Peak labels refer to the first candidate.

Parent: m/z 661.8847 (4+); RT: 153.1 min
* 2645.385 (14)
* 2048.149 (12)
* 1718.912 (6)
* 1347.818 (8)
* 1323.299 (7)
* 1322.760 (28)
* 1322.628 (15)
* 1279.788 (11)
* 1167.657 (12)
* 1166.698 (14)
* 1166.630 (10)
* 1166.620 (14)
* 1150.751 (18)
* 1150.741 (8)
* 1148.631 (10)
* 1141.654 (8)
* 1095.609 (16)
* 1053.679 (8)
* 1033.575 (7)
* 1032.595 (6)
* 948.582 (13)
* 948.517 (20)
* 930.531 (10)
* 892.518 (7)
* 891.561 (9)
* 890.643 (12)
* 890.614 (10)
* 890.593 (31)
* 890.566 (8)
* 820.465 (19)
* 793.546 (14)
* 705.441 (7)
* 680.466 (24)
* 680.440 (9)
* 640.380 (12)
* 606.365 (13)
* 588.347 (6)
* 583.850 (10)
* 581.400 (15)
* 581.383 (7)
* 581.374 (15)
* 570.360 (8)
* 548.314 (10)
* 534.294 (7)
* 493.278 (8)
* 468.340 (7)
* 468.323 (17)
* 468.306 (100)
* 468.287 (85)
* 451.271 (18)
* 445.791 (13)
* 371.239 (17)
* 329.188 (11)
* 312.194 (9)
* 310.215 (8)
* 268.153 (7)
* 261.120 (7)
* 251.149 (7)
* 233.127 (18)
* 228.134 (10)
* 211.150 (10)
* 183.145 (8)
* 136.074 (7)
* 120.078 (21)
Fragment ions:
ion	m/z
y4	468.287
y8	890.593
precursor^2+	1322.760
b9	948.517
b7	820.465
y4-NH3	451.271
y3	371.239
b10	1095.609
y5	581.374
y7	793.546
b11	1166.620
y8^2+	445.791
b5	606.365
b12^2+	640.380
internal INT	329.188
b9-H2O	930.531
internal PL	211.150
internal IN	228.134
b10^2+	548.314
b11-H2O	1148.631
y6	680.440
y10	1150.741
internal PLV	310.215
b4	493.278
y12-H2O	1347.818
y9	1053.679
b6	705.441
Y immonium	136.074
internal LH	251.149
b5-H2O	588.347
b19^2+	1032.595
Best hit: ELLHLVDAGFAINTPYPLVLPPVR, 99%
Modifications: none
Theoretical neutral mass: 2643.4788 Da
Backbone bonds with an ion: 16 of 23
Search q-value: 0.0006
From protein: Cytosolic phospholipase A2 gamma (Pla2g4c, Q64GA5)
Residues: 411-434
Measured neutral mass: 2643.510 Da

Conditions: The sample material stems from Mus musculus. Cleaved with trypsin. For these measurements the instrument was TripleTOF 5600.